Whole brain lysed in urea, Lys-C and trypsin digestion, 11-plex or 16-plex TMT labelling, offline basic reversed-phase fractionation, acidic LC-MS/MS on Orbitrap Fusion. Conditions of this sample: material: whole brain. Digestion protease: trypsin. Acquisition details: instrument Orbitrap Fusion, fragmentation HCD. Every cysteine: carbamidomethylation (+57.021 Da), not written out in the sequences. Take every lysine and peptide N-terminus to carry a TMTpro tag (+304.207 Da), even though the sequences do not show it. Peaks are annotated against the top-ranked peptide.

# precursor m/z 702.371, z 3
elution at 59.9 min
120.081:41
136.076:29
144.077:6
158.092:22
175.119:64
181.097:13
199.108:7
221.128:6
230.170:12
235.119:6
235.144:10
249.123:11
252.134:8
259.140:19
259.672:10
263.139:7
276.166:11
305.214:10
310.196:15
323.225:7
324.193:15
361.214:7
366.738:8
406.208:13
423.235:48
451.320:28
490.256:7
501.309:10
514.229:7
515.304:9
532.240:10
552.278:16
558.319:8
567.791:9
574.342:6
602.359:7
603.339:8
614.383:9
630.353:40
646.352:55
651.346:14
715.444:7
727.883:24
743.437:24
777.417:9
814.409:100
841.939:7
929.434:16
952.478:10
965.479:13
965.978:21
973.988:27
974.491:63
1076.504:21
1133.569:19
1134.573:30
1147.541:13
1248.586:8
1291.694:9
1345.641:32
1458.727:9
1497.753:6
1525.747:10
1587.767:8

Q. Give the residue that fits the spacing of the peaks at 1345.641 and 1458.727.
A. Difference 113.086, in line with leucine or isoleucine (L/I) (residue mass 113.084).

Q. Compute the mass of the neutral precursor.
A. Result 2104.091 Da; calc: (m/z − 1.00728) × 3.

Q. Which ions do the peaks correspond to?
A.
175.119  y1
276.166  y2
423.235  y3
552.278  y4
651.346  y5
814.409  y6
929.434  y7
1076.504  y8
1147.541  y9
1248.586  y10
1345.641  y11
1458.727  y12
1587.767  y13
259.672  b2 2+
324.193  b3 2+
515.304  b7 2+
1291.694  b9
646.352  b9 2+
727.883  b10 2+
777.417  b11 2+
841.939  b12 2+
158.092  y1-NH3
259.140  y2-NH3
406.208  y3-NH3
501.309  b2-NH3
630.353  b3-NH3
743.437  b4-NH3
181.097  PT-H2O internal
199.108  PT internal
221.128  FT-CO internal
235.144  YV-CO internal
249.123  FT internal
263.139  YV internal
532.240  PTAFD internal
120.081  immonium F
136.076  immonium Y
305.214  tag ion

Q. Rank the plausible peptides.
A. GRELPTAFDYVEFTR [99%]

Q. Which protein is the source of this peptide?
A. Spectrin alpha chain, non-erythrocytic 1 (Sptan1, P16086), residues 2453 to 2467 (other genes whose proteins hold it: 2).

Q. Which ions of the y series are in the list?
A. y1, y2, y3, y4, y5, y6, y7, y8, y9, y10, y11, y12 and y13.

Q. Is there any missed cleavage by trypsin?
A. Missed cleavages: 1; C-terminal to R2.